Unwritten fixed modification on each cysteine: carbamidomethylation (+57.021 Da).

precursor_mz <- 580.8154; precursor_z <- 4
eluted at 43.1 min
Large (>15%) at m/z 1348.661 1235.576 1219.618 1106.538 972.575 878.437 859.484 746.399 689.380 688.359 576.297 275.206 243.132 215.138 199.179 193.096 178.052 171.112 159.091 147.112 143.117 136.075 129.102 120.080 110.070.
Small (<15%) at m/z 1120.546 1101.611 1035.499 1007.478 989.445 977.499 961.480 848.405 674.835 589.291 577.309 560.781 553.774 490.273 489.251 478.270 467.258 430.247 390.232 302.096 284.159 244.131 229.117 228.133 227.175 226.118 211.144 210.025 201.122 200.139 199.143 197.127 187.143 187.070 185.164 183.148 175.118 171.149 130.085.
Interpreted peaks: y7 (746.399), a2 (215.138), y1-H2O (129.102), b2 (243.132), y8 (859.484), y5 (576.297), y2 (275.206), int(LG-CO) (143.117), y1 (147.112), int(LG) (171.112), b13 (1348.661), y6 (689.380), y9 (972.575), int(IL-CO) (199.179), b12 (1219.618), immonium H (110.070), int(EV-CO) (201.122), int(IL) (227.175), int(AGV) (228.133), int(EV) (229.117), y8^2 (430.247), y3 (390.232), y1-NH3 (130.085), b11 (1120.546), b11^2 (560.781), int(GDE) (302.096), y10 (1101.611), b13^2 (674.835), int(GE) (187.070), y9-NH3^2 (478.270)
Candidate sequences:
1. IEAGVIHVGDEVEILGLGEDKK: 0.99
Mods: none; Formula: C102H170N26O35; Precursor mass error: +0.1 ppm; Explained intensity: 59%; Bond coverage: 11 of 21; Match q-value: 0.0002; Measured neutral mass: 2319.232 Da; Residues the ladder does not order: I1-E2, A3-E11, G18-E19

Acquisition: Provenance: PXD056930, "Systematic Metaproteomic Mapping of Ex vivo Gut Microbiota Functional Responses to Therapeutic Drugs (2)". Recorded for this sample: organism: human gut metagenome; material: feces (ex vivo cultured gut microbiota). Protein digestion was performed with trypsin. Instrument = Orbitrap Exploris 480; fragmentation = HCD.